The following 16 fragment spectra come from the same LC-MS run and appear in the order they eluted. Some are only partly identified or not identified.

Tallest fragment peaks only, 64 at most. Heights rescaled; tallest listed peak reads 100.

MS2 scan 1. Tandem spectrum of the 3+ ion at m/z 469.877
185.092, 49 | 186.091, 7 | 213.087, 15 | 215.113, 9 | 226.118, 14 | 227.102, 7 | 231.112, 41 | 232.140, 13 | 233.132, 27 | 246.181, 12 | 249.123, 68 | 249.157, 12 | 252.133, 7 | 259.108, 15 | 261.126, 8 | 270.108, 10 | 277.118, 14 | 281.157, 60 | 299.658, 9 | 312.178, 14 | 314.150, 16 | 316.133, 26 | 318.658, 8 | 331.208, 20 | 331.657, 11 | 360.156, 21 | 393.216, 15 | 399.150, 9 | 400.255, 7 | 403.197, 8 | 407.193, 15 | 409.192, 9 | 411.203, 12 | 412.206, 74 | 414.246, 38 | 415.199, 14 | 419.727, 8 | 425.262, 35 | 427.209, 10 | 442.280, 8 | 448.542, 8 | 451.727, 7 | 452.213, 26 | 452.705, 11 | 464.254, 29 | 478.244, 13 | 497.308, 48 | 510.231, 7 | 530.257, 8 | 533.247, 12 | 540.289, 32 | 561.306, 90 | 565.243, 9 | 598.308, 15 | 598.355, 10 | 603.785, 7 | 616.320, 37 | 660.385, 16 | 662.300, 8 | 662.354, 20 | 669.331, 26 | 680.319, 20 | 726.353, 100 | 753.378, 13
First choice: M[Oxidation]LENSHW[Dioxidation]MVGR (confidence 25%) or M[Oxidation]LENSHWM[Dioxidation]VGR (confidence 15%)
Peak identities, taking the likeliest candidate:
232.140 → y2
331.208 → y3
680.319 → y5
409.192 → y6^2+
452.705 → y7^2+
261.126 → b2
215.113 → y2-17
565.243 → y9-18^2+
233.132 → a2
448.542 → precursor-64^3+

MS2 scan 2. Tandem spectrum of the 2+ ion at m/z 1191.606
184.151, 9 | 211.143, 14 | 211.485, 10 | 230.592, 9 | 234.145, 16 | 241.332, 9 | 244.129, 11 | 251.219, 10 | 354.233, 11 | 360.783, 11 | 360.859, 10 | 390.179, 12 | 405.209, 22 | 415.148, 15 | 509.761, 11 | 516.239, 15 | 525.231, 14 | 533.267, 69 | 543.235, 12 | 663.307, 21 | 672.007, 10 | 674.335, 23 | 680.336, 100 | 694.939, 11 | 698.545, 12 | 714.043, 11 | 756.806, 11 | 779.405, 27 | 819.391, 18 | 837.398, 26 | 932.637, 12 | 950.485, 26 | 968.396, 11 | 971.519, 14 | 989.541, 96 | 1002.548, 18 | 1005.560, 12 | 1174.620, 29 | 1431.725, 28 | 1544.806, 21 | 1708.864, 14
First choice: KDDTTLYLEQGQPLVFGANGSK via the M+1 peak (confidence 99%)
Share of listed intensity explained: 68%; From protein: Alpha oxoglutarate ferredoxin oxidoreductase, beta subunit (CT0162, Q8KG08); Taxon: Chlorobaculum tepidum
Peak identities:
234.145 → y2
405.209 → y4
533.267 → y6
680.336 → y7
779.405 → y8
989.541 → y10
1174.620 → y12
1431.725 → y14
1544.806 → y15
244.129 → b2
674.335 → b6
837.398 → b7
950.485 → b8
516.239 → y6-17
663.307 → y7-17
819.391 → b7-18
211.143 → int. PL
390.179 → int. FGAN

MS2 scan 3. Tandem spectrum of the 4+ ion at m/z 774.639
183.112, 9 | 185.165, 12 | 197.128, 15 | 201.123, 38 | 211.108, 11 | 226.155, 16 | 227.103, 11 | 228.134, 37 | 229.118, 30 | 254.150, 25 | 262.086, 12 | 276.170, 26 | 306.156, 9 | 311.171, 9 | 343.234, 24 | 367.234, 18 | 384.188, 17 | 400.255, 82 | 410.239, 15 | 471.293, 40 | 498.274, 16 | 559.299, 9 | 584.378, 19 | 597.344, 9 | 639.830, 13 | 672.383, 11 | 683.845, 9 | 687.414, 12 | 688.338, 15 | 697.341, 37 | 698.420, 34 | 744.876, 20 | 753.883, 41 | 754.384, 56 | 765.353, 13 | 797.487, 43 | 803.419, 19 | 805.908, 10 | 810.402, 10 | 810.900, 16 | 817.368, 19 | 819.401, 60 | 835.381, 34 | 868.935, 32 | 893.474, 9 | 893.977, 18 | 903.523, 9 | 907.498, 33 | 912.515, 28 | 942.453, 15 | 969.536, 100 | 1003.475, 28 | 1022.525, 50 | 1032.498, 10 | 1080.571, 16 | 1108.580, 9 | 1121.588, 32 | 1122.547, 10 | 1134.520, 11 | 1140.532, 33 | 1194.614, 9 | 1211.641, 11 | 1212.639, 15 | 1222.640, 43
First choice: EVFKTDDPAHPGVLMVM[Oxidation]NQGDVNLAGPVK via the M+1 peak (confidence 98%)
Share of listed intensity explained: 73%; From protein: Sulfate adenylyltransferase (sat, Q8KE30); Taxon: Chlorobaculum tepidum
Peak identities:
343.234 → y3
400.255 → y4
471.293 → y5
584.378 → y6
698.420 → y7
797.487 → y8
912.515 → y9
969.536 → y10
1211.641 → y12
229.118 → b2
835.381 → b7
1003.475 → b9
1140.532 → b10
697.341 → b13^2+
753.883 → b14^2+
819.401 → b15^2+
868.935 → b16^2+
942.453 → b17^2+
1080.571 → y11-17
1194.614 → y12-17
211.108 → b2-18
817.368 → b7-18
688.338 → b13-18^2+
744.876 → b14-18^2+
810.402 → b15-18^2+
201.123 → a2
197.128 → int. PV
228.134 → int. NL
254.150 → int. PGV
262.086 → int. M[Oxidation]N
276.170 → int. FK
306.156 → int. PAH
367.234 → int. PGVL
498.274 → int. PGVLM
559.299 → int. PAHPGV
597.344 → int. PGVLMV
754.384 → b14^2+ M+1
810.900 → b15-18^2+ M+1
1212.639 → y12 M+1

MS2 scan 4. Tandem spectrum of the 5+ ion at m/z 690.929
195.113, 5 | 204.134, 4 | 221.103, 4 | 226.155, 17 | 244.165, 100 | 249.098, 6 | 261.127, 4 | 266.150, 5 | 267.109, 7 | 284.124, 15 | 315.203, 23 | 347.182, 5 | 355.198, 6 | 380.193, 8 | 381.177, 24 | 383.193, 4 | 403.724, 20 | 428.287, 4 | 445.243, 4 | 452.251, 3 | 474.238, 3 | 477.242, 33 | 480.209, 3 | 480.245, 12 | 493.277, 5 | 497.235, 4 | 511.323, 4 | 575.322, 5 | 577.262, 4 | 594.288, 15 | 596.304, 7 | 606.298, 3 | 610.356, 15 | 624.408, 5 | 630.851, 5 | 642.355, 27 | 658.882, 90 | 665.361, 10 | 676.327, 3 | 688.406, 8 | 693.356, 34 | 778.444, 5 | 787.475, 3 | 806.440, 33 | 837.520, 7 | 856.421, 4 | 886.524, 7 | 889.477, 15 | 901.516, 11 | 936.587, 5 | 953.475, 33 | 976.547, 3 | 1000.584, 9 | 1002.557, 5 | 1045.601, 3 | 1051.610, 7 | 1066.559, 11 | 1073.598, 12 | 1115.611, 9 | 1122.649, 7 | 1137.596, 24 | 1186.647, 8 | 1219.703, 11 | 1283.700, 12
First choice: EHLLMPGGGSLHPASHETVDQHM[Oxidation]HFIQQDGK via the M+1 peak (confidence 25%) or EHLLM[Oxidation]PGGGSLHPASHETVDQHMHFIQQDGK via the M+1 peak (confidence 10%)
Peak identities, taking the likeliest candidate:
204.134 → y2
267.109 → b2
380.193 → b3
493.277 → b4
249.098 → b2-18
606.298 → b5-18

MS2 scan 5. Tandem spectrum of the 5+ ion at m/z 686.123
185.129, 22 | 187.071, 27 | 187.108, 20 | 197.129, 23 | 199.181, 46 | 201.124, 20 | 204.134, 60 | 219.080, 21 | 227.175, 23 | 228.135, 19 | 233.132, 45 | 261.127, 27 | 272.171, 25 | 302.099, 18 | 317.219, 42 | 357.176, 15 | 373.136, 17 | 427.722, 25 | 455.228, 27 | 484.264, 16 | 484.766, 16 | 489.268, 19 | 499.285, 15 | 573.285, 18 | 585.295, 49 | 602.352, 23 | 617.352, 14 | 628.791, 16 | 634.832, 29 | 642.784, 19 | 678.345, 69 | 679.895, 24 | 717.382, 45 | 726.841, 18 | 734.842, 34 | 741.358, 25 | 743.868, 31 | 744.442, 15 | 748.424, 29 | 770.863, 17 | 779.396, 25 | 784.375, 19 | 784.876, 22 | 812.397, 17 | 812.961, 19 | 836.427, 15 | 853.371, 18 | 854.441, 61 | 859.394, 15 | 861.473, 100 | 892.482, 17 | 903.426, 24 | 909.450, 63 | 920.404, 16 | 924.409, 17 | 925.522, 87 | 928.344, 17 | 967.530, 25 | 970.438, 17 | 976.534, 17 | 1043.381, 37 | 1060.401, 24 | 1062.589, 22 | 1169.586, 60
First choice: M[Oxidation]IDHGENDDKIIAVAADDMSVSDIHDIGDLGK via the M+1 peak (confidence 99%)
Share of listed intensity explained: 58%; From protein: inorganic diphosphatase (ppa, Q8KE67); Taxon: Chlorobaculum tepidum
Peak identities:
204.134 → y2
317.219 → y3
489.268 → y5
602.352 → y6
717.382 → y7
854.441 → y8
427.722 → y8^2+
967.530 → y9
484.264 → y9^2+
1169.586 → y11
585.295 → y11^2+
634.832 → y12^2+
678.345 → y13^2+
743.868 → y14^2+
261.127 → b2
928.344 → b8
1043.381 → b9
642.784 → b11^2+
734.842 → b13^2+
784.375 → b14^2+
970.438 → b18^2+
187.108 → y2-17
836.427 → y8-18
197.129 → b2-64
233.132 → a2
185.129 → int. IA
187.071 → int. GE
199.181 → int. II-28
219.080 → int. MS
227.175 → int. II
302.099 → int. ADD
357.176 → int. VAAD
373.136 → int. AADD
484.766 → y9^2+ M+1
784.876 → b14^2+ M+1

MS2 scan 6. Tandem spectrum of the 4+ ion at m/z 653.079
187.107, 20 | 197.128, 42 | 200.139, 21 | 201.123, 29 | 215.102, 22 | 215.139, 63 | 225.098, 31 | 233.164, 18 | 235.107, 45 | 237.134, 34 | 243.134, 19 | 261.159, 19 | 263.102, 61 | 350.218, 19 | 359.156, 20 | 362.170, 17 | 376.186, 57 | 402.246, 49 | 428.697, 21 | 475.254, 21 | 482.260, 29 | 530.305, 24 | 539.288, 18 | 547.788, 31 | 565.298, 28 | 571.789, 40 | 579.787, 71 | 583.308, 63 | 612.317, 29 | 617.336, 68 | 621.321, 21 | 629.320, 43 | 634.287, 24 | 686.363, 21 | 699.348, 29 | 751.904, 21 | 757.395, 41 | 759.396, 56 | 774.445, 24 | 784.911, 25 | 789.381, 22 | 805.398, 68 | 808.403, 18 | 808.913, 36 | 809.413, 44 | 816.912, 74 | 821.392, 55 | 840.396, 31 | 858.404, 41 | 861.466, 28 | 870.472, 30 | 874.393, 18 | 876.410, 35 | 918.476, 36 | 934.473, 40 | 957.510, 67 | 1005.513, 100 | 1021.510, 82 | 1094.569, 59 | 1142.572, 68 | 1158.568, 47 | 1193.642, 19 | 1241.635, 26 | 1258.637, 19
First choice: ELKETMGSVDFIVHSIGM[Oxidation]SQNIR via the M+2 peak (confidence 98%)
Share of listed intensity explained: 53%; From protein: Enoyl-[acyl-carrier-protein] reductase [NADH] (fabI, Q8KFH6); Taxon: Chlorobaculum tepidum
Peak identities:
402.246 → y3
530.305 → y4
617.336 → y5
821.392 → y7
934.473 → y8
1021.510 → y9
1158.568 → y10
579.787 → y10^2+
629.320 → y11^2+
759.396 → y13^2+
816.912 → y14^2+
243.134 → b2
789.381 → b7
876.410 → b8
757.395 → y7-64
957.510 → y9-64
1094.569 → y10-64
547.788 → y10-64^2+
1193.642 → y11-64
784.911 → y14-64^2+
808.403 → y14-17^2+
482.260 → b4-18
583.308 → b5-18
858.404 → b8-18
215.139 → a2
350.218 → int. IVH
359.156 → int. GSVD
362.170 → int. VDF
376.186 → int. DFI
475.254 → int. VDFI

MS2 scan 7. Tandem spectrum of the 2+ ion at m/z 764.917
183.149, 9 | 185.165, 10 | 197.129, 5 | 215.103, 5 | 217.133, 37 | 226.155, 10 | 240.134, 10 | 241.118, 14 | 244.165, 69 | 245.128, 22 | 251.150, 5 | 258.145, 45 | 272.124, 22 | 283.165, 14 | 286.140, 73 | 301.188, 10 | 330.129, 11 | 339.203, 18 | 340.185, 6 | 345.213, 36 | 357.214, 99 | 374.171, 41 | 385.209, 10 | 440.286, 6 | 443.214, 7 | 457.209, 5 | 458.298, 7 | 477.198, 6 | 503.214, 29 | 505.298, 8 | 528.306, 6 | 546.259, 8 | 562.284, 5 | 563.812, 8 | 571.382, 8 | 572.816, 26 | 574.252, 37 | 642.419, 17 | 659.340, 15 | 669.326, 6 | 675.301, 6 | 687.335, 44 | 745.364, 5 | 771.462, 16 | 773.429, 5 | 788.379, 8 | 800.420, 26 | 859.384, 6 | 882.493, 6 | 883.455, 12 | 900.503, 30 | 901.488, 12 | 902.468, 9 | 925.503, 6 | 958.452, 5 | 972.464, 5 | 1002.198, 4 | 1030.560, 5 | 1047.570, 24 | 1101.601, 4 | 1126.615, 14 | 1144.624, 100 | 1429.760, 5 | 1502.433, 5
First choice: VN[Deamidated]GLPFEEALLTPK (confidence 99%)
Share of listed intensity explained: 67%; From protein: Large ribosomal subunit protein uL15 (rplO, Q8KAJ0); Taxon: Chlorobaculum tepidum
Peak identities:
244.165 → y2
345.213 → y3
458.298 → y4
571.382 → y5
642.419 → y6
771.462 → y7
900.503 → y8
1047.570 → y9
1144.624 → y10
572.816 → y10^2+
1429.760 → y13
215.103 → b2
272.124 → b3
385.209 → b4
958.452 → b9
226.155 → y2-18
440.286 → y4-18
882.493 → y8-18
1126.615 → y10-18
563.812 → y10-18^2+
357.214 → a4
286.140 → int. N[Deamidated]GL
330.129 → int. EEA
374.171 → int. PFE
443.214 → int. EEAL
477.198 → int. FEEA
503.214 → int. PFEE
574.252 → int. PFEEA
687.335 → int. PFEEAL

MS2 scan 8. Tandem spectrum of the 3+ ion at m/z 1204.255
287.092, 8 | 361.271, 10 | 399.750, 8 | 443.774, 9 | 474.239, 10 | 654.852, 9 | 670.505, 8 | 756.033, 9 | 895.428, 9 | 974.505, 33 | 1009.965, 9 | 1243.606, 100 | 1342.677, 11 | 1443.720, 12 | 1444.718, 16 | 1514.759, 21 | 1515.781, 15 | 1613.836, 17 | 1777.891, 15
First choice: VMKDSTDVAEYLLTEHYVATVPGDAFGAPENLR via the M+2 peak (confidence 60%)
Peak identities:
974.505 → y9
1243.606 → y12
1342.677 → y13
1443.720 → y14
1514.759 → y15
1613.836 → y16
474.239 → b4
1444.718 → y14 M+1

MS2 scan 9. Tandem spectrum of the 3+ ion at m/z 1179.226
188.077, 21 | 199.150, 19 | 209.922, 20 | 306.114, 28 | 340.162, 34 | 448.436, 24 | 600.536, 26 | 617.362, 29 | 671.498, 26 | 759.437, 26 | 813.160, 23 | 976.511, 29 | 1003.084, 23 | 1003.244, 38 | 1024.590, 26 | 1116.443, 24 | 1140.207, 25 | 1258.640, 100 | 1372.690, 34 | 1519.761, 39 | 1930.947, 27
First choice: M[Oxidation]TGLSQSQASPMQIQPGN[Deamidated]AAFNPWTDAALDTIR via the M+1 peak (confidence 50%)
Peak identities:
617.362 → y5
759.437 → y7
1258.640 → y11
1372.690 → y12
1519.761 → y13
1930.947 → y18
306.114 → b3

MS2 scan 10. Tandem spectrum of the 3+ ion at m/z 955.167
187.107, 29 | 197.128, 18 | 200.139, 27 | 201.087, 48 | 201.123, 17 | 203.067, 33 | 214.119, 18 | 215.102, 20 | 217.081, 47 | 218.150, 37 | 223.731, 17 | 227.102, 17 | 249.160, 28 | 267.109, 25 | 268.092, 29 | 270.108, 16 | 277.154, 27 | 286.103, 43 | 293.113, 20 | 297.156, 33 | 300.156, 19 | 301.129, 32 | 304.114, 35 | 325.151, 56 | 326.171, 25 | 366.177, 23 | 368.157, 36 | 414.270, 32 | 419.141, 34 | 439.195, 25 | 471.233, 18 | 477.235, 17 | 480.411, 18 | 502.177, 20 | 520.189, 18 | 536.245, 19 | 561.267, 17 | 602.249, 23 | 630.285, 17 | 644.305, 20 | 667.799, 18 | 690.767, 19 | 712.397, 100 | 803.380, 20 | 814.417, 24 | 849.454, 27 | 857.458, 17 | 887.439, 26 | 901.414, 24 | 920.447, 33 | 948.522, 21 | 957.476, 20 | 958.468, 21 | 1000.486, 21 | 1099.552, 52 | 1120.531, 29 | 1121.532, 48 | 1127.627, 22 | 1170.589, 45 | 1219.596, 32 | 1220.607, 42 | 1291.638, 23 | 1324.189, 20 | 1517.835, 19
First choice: AN[Ammonia-loss]GVNPVEHVVALDGLSM[Oxidation]IVHPSNPVAK (confidence 35%)
Peak identities:
218.150 → y2
414.270 → y4
712.397 → y7
849.454 → y8
948.522 → y9
325.151 → b4
439.195 → b5
536.245 → b6
901.414 → b9
1000.486 → b10
1099.552 → b11
1170.589 → b12
200.139 → y2-18
201.123 → y2-17
297.156 → a4
300.156 → int. ALD
326.171 → int. PVE
366.177 → int. VEH
368.157 → int. N[Ammonia-loss]GVN

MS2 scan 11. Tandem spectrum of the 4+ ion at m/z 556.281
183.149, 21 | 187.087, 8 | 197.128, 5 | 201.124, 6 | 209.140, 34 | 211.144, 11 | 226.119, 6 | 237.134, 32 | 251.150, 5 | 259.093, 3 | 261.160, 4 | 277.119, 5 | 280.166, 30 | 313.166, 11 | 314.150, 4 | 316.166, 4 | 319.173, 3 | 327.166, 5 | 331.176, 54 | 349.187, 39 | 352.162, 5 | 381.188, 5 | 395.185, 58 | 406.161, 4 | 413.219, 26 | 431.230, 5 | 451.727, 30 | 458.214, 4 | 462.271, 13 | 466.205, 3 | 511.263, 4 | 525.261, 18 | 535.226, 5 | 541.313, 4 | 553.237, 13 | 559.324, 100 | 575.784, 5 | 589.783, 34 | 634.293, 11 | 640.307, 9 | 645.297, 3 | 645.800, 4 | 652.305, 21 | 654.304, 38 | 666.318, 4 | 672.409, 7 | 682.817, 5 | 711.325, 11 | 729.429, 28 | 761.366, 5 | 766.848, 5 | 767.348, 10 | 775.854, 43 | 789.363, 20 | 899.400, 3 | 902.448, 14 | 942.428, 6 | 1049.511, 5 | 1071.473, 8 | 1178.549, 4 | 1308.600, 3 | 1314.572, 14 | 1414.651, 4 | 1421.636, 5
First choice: HVDNSVHLFEEWGLPIW[Oxidation]K (confidence 75%)
Peak identities:
349.187 → y2
462.271 → y3
559.324 → y4
280.166 → y4^2+
672.409 → y5
729.429 → y6
237.134 → b2
352.162 → b3
466.205 → b4
553.237 → b5
277.119 → b5^2+
652.305 → b6
789.363 → b7
395.185 → b7^2+
902.448 → b8
451.727 → b8^2+
1049.511 → b9
525.261 → b9^2+
1178.549 → b10
589.783 → b10^2+
654.304 → b11^2+
775.854 → b13^2+
331.176 → y2-18
541.313 → y4-18
535.226 → b5-18
634.293 → b6-18
645.297 → b11-18^2+
766.848 → b13-18^2+
767.348 → b13-17^2+
209.140 → a2
761.366 → a7
183.149 → int. LP-28
211.144 → int. LP
251.150 → int. HL
259.093 → int. EE
261.160 → int. LF
316.166 → int. IW[Oxidation]
406.161 → int. FEE
413.219 → int. PIW[Oxidation]
645.800 → b11-18^2+ M+1

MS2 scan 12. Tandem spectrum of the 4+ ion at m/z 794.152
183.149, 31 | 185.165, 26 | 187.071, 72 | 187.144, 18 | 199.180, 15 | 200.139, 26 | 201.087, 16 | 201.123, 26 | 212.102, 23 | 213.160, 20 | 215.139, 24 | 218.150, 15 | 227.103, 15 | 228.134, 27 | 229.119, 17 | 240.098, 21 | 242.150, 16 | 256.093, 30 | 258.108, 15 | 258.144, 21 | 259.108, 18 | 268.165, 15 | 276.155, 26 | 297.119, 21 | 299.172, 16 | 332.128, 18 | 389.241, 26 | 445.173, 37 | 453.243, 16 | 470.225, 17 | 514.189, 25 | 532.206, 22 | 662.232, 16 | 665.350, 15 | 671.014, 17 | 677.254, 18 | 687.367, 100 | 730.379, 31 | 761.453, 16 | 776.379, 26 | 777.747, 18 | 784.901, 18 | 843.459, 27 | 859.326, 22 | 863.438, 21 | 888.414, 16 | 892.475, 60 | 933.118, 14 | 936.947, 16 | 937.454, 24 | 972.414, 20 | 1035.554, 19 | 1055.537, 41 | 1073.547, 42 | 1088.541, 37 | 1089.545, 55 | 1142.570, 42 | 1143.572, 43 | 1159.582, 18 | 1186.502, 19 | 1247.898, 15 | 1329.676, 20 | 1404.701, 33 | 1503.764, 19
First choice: ATEAAMEALESPNIQLVSMITEGVPEKDAK via the M+1 peak (confidence 45%) or ATEAAMEALESPN[Deamidated]IQLVSMITEGVPEKDAK (confidence 10%)
Peak identities, taking the likeliest candidate:
218.150 → y2
687.367 → y6
843.459 → y8
1073.547 → y10
1404.701 → y13
1503.764 → y14
888.414 → b9
200.139 → y2-18
201.123 → y2-17
1055.537 → y10-18

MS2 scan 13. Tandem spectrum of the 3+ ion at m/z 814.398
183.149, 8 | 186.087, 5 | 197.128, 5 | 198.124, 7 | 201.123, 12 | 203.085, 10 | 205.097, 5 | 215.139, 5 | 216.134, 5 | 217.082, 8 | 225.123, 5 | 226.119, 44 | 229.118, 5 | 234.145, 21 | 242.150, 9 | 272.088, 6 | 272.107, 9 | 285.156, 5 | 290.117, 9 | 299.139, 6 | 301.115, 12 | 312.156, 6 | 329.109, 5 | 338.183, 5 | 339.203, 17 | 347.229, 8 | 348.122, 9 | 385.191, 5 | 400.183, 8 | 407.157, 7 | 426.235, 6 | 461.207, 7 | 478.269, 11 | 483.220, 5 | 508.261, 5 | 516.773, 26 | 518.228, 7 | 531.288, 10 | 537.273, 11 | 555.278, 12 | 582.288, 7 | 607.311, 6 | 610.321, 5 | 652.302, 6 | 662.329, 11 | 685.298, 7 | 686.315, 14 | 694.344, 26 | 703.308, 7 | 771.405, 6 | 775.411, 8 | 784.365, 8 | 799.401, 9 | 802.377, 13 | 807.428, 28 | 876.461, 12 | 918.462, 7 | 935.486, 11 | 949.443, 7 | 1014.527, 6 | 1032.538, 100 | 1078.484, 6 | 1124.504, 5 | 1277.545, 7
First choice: MASIDGQVFGSDSLPQLSEMLSK via the M+1 peak (confidence 99%)
Share of listed intensity explained: 78%; From protein: Large ribosomal subunit protein uL10 (rplJ, Q8KG17); Taxon: Chlorobaculum tepidum
Peak identities:
234.145 → y2
347.229 → y3
478.269 → y4
607.311 → y5
694.344 → y6
807.428 → y7
935.486 → y8
1032.538 → y9
516.773 → y9^2+
203.085 → b2
290.117 → b3
518.228 → b5
703.308 → b7
802.377 → b8
949.443 → b9
216.134 → y2-18
918.462 → y8-17
1014.527 → y9-18
508.261 → y9-17^2+
272.107 → b3-18
385.191 → b4-18
685.298 → b7-18
784.365 → b8-18
1277.545 → b13-18
186.087 → int. GQ
198.124 → int. PQ-28
201.123 → int. SI
205.097 → int. FG
217.082 → int. SE
226.119 → int. PQ
229.118 → int. ID
242.150 → int. QL
285.156 → int. GQV
301.115 → int. DGQ
339.203 → int. LPQ
348.122 → int. SEM
400.183 → int. DGQV
407.157 → int. FGSD
426.235 → int. SLPQ
461.207 → int. LSEM
555.278 → int. PQLSE
686.315 → int. PQLSEM

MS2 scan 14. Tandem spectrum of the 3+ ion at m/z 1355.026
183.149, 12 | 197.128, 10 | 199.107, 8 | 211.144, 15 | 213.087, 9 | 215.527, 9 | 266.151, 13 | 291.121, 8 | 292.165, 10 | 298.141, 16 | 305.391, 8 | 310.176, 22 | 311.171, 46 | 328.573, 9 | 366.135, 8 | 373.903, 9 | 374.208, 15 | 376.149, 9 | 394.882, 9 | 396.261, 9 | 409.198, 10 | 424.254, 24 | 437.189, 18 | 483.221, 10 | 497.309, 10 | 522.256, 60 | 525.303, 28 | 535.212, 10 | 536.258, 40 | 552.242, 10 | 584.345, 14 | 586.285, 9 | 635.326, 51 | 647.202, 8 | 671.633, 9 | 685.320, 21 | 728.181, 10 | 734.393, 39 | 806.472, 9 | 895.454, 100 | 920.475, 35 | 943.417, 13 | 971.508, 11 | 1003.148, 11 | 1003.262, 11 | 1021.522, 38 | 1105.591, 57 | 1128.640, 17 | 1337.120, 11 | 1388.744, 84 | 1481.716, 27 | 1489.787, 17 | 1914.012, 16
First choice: NGHQVVVWTPDFTPEANASVPVNLTPSVPIPLYPDYK via the M+1 peak (confidence 45%) or NGHQVVVWTPDFTPEANASVPVN[Deamidated]LTPSVPIPLYPDYK (confidence 40%)
From protein: Glycosyl transferase (CT1882, Q8KBA7); Taxon: Chlorobaculum tepidum
Peak identities, taking the likeliest candidate:
310.176 → y2
522.256 → y4
685.320 → y5
895.454 → y7
1105.591 → y9
1388.744 → y12
1489.787 → y13
437.189 → b4
536.258 → b5
635.326 → b6
734.393 → b7
920.475 → b8
1021.522 → b9
1481.716 → b13
292.165 → y2-18
291.121 → b3-18
183.149 → int. PI-28
197.128 → int. VP
199.107 → int. TP
211.144 → int. PI
213.087 → int. PD
298.141 → int. PEA
311.171 → int. PVN
374.208 → int. PLY
376.149 → int. YPD
424.254 → int. PVNL
483.221 → int. PEANA
525.303 → int. PVNLT
584.345 → int. PIPLY
586.285 → int. PLYPD

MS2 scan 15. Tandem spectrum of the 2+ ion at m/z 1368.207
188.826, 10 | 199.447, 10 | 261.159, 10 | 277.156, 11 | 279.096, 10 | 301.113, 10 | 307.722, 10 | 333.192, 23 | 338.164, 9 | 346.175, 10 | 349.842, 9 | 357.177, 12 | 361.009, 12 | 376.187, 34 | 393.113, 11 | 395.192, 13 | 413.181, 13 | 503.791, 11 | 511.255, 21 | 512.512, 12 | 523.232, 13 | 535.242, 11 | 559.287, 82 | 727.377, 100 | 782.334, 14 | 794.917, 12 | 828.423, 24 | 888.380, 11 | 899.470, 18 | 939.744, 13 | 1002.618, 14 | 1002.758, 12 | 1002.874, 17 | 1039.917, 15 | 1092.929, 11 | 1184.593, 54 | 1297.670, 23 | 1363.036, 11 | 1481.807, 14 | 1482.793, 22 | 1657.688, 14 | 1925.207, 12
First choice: LFDYINETGSLALIGEVATPAPEWK via the M+1 peak (confidence 90%)
Share of listed intensity explained: 54%; From protein: Ferritin (ftn, Q8KBP5); Taxon: Chlorobaculum tepidum
Peak identities:
333.192 → y2
559.287 → y4
727.377 → y6
828.423 → y7
1184.593 → y11
1297.670 → y12
1481.807 → y14
261.159 → b2
376.187 → b3
277.156 → int. YI
279.096 → int. DY
357.177 → int. INE
395.192 → int. PAPE
413.181 → int. PEW

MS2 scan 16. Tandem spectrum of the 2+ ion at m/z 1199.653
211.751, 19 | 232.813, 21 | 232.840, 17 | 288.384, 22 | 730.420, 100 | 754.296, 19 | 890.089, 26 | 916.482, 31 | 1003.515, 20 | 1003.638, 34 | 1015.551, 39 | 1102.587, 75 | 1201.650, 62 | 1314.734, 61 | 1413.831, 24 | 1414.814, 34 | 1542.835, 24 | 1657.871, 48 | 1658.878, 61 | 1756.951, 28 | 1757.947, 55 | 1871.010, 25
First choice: GALSQALVDEVIVSVADGAVTVQR via the M+1 peak (confidence 90%)
Share of listed intensity explained: 69%; From protein: Large ribosomal subunit protein uL6 (rplF, Q8KAI6); Taxon: Chlorobaculum tepidum
Peak identities:
730.420 → y7
916.482 → y9
1015.551 → y10
1102.587 → y11
1201.650 → y12
1314.734 → y13
1542.835 → y15
1657.871 → y16
1756.951 → y17
1658.878 → y16 M+1
1757.947 → y17 M+1

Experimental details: Species: Chlorobaculum tepidum TLS. Sample details: material: whole cell lysate; time: 20 hours post incubation. Digestion was done with trypsin. Fragmentation was done with HCD.